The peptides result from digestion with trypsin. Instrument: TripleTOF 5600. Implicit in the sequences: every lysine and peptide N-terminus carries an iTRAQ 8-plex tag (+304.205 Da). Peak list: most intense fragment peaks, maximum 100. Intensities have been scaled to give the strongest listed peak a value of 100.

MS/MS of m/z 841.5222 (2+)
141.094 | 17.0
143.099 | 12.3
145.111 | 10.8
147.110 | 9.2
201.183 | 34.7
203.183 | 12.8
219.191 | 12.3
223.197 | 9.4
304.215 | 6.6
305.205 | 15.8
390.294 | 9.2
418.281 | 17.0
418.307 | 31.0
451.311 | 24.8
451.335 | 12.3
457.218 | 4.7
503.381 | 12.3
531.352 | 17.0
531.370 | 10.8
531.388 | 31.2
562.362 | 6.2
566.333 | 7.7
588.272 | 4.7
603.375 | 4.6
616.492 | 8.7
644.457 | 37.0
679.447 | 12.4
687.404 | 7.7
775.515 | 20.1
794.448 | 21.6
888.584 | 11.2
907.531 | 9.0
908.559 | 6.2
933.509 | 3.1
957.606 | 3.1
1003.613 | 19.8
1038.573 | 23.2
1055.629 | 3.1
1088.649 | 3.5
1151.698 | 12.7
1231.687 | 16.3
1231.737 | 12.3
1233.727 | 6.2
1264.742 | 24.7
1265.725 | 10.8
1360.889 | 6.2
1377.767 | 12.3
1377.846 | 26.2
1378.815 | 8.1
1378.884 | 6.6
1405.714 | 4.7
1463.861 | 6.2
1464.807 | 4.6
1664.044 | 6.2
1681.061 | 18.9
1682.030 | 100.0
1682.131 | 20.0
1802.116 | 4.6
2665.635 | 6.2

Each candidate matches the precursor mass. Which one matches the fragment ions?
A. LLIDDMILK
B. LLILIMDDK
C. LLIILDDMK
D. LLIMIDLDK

(D)

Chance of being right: 99%
Annotated peaks:
390.294  a1
418.307  b1
451.311  y1
503.381  a2
531.388  b2
566.333  y2
616.492  a3
644.457  b3
679.447  y3
775.515  b4
794.448  y4
888.584  b5
907.531  y5
1003.613  b6
1038.573  y6
1151.698  y7
1231.737  b8
1264.742  y8
1265.725  y8 M+1
1682.030  parent